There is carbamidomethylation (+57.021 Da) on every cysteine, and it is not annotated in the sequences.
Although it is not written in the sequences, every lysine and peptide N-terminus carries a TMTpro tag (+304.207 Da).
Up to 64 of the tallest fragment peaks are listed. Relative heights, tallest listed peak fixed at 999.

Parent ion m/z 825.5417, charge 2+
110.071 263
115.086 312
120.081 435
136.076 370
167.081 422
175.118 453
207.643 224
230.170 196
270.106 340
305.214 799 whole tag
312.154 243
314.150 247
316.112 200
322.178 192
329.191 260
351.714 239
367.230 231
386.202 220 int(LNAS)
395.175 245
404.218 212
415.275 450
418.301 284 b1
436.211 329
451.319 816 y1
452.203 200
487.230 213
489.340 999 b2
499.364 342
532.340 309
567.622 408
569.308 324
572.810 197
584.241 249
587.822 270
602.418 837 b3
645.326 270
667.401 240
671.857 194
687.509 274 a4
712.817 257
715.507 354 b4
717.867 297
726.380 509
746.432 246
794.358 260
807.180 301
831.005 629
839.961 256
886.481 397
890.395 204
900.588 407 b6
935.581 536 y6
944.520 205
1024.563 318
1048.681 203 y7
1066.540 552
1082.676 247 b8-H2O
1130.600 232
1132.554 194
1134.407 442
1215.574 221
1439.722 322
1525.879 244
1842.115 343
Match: LALLNASLVK
Est. probability: 99%
Formula: C64[13C]14H138N14[15N]4O19 | Theoretical neutral mass: 1649.0737 Da | Precursor error: -2.9 ppm | Explained intensity: 28% | Bonds covered: 6 of 9 | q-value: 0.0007 | Protein: BAI1-associated protein 3 (BAIAP3, O94812) | Residues: 902-911 | Protein's organism: Homo sapiens | Stretches of unproven order: N5-A6, S7-V9

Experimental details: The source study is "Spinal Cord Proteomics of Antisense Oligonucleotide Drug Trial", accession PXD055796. The material is from Homo sapiens. Recorded for this sample: run type: fraction series; material: spinal cord tissue; extract: high-pH reversed-phase peptide fraction; fraction: 54. Enzymatic digestion was performed using trypsin. Instrument: Orbitrap Astral, HCD.